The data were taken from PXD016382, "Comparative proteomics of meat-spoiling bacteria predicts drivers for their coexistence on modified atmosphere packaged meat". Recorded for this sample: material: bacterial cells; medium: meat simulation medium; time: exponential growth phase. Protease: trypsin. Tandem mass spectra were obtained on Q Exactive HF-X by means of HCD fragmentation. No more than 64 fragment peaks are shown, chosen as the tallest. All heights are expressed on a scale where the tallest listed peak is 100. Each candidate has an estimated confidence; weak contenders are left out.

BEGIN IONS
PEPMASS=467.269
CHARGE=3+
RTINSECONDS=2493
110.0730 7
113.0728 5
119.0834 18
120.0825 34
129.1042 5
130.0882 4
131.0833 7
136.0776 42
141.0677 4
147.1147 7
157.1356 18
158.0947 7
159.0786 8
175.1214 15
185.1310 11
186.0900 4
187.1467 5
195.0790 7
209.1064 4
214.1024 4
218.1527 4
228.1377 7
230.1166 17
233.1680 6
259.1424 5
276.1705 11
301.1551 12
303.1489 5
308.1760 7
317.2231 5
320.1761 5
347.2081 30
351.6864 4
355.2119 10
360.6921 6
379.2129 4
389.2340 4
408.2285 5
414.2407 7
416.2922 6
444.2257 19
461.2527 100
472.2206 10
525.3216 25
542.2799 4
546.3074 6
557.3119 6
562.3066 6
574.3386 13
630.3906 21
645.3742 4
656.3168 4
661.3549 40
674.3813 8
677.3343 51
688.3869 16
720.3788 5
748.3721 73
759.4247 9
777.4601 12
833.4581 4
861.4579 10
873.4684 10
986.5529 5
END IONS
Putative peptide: TQAILNAYGLHAK
Reliability: high, 99%
Modifications: none | Chemical formula: C63H102N18O18 | Explained intensity: 23% | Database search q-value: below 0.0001 | Observed mass: 1398.785 Da | Order not fixed by the main ion series: T1-Q2, G9-L10
Peak annotations: Imm-H (110.0730) | y1-H2O (129.1042) | y1-NH3 (130.0882) | Imm-Y (136.0776) | y1 (147.1147) | y2 (218.1527) | b2 (230.1166) | b3 (301.1551) | int(GLH) (308.1760) | y3 (355.2119) | int(GLHA) (379.2129) | b4 (414.2407) | y5 (525.3216) | y6 (688.3869) | y7 (759.4247) | y8 (873.4684) | y9 (986.5529)